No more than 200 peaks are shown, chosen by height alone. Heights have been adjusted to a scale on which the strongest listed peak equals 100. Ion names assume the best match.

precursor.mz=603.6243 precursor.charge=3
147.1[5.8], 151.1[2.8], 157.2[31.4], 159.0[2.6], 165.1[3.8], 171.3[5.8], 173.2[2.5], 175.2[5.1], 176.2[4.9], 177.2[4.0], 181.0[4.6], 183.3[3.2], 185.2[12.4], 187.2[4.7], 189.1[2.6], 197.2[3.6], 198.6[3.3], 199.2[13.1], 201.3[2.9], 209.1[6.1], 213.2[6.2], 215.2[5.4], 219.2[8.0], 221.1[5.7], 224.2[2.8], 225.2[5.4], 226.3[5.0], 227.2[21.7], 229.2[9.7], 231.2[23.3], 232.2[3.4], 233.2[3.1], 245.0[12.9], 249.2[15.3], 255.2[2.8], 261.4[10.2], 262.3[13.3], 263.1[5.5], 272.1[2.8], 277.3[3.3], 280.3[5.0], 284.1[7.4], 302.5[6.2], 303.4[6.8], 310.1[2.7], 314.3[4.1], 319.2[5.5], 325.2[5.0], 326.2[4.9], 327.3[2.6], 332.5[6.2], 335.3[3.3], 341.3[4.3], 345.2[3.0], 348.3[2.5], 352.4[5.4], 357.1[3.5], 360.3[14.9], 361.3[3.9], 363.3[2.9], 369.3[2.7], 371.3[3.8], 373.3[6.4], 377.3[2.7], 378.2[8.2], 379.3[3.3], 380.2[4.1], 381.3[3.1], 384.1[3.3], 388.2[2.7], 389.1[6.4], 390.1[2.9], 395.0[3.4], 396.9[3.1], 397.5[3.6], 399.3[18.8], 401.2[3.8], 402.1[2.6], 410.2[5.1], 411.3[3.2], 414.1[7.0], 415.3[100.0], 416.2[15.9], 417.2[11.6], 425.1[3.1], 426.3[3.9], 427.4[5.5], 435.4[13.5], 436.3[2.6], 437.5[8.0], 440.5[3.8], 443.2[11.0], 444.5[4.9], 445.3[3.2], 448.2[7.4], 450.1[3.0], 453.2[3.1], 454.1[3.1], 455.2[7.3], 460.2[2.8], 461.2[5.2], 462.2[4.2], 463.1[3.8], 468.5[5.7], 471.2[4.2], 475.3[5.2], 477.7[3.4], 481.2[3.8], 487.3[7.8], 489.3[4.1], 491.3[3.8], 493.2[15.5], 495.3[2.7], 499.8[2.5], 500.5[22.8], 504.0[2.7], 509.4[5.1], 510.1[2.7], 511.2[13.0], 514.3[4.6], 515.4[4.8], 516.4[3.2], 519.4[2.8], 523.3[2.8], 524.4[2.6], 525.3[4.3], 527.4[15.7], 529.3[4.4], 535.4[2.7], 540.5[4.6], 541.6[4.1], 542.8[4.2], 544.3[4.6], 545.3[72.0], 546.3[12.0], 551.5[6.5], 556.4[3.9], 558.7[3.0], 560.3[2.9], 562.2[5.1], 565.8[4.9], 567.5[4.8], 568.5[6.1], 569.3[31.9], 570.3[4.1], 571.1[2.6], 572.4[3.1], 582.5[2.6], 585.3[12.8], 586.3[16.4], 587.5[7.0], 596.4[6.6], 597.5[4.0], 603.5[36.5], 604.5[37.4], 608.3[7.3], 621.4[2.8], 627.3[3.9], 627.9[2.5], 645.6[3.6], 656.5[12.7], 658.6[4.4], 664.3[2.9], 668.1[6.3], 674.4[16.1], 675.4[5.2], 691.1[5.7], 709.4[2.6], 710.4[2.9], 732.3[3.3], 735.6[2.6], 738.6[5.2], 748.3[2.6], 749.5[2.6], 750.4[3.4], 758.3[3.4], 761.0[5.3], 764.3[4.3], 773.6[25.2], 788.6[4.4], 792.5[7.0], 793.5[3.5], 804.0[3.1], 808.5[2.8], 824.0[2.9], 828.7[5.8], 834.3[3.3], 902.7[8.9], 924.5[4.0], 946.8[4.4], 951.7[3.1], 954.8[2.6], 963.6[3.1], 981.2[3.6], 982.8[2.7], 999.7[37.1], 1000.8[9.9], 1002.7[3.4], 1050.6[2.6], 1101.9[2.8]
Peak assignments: 262.3 y2, 448.2 y4, 545.3 y5, 674.4 y6, 999.7 y9, 500.5 y9++, 185.2 b2, 709.4 b6, 527.4 y5-H2O, 656.5 y6-H2O, 415.3 b4-H2O, 157.2 a2, 416.2 b4-H2O M+1, 546.3 y5 M+1, 675.4 y6 M+1, 1000.8 y9 M+1
Best hit: ALFTEFTPEVEPGEDK
How sure: very strong
Modified residues: none | Theoretical neutral mass: 1807.8516 Da | Mass error: -0.3 ppm | Bond coverage: 7 of 15 | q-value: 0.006 | Taxon: Deinococcus radiodurans | Precursor neutral mass: 1807.851 Da

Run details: Sample source (organism): Deinococcus radiodurans R1 = ATCC 13939 = DSM 20539. Recorded for this sample: strain: R1 (ATCC 13939); material: whole-cell lysate; genotype: wild type; treatment: 8-oxoG-modified RNA bait; medium: TGY; time: harvested at OD600 0.8; extract: RNA affinity pull-down eluate. Enzyme used for proteolysis: trypsin. Fragmentation was carried out by HCD. Low-resolution MS/MS; allow 0.5 m/z on fragment masses.